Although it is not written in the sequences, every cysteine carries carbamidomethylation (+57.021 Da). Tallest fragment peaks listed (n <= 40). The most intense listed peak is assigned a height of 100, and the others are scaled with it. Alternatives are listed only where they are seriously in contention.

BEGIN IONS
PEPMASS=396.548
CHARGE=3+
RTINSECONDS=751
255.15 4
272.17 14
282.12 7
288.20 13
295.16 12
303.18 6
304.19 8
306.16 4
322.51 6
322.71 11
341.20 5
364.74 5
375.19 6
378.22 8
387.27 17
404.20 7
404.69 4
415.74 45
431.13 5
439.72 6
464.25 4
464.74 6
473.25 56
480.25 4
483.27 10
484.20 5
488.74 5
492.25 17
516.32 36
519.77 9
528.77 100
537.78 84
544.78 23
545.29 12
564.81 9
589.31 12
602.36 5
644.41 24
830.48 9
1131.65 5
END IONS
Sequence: IEDGEKEVLR
Estimated probability: 0.99
Modified residues: none; Calculated mass: 1186.6194 Da; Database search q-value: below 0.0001
Peak assignments: {"528.77": "y9-H2O^2", "537.78": "y9^2", "473.25": "y8^2", "415.74": "y7^2", "516.32": "y4", "644.41": "y5", "387.27": "y3", "288.20": "y2", "322.71": "y5^2", "830.48": "y7", "378.22": "y6-H2O^2", "464.74": "y8-NH3^2", "464.25": "y8-H2O^2"}

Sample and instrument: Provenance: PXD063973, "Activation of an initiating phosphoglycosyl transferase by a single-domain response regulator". Derived from Myxococcus xanthus DK 1622. The digesting enzyme was trypsin. Fragmentation: HCD; instrument: Orbitrap Exploris 480.